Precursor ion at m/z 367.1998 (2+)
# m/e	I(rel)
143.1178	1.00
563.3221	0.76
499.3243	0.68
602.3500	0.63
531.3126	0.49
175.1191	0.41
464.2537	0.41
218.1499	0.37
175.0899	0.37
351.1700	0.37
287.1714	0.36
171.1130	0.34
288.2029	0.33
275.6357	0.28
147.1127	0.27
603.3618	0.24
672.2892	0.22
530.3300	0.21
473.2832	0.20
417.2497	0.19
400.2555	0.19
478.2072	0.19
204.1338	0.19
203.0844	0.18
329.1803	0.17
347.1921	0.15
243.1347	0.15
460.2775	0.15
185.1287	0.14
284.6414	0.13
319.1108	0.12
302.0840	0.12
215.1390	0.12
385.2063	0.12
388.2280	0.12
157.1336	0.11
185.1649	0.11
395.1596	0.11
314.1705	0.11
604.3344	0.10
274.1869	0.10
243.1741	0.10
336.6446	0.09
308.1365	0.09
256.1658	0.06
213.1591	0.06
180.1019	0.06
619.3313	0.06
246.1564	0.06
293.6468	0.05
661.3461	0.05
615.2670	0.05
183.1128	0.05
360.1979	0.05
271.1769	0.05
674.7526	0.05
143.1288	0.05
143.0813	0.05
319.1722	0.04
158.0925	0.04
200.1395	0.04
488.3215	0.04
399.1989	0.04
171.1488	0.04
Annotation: {"y1": 147.1127, "y2": 218.1499, "y3": 347.1921, "y4": 460.2775, "y5": 531.3126, "y6": 602.3500, "b2": 203.0844, "y2-18": 200.1395, "y3-18": 329.1803, "a2": 175.0899, "int. AAL": 256.1658, "int. ALE": 314.1705, "int. AALE": 385.2063}
Proposed sequence: MAALEAK
How sure: 99%
Lower-ranked matches: none found
Cleavages seen: 6 of 6
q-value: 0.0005
Measured neutral mass: 732.385 Da

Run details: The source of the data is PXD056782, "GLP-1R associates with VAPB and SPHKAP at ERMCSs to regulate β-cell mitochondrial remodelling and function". Sample source (organism): Rattus norvegicus. Experimental condition: material: beta cell line (insulinoma cells); extract: anti-FLAG co-immunoprecipitate, on-bead tryptic digest. Proteolysis was carried out with trypsin. Precursors were fragmented using HCD; instrument: Q Exactive.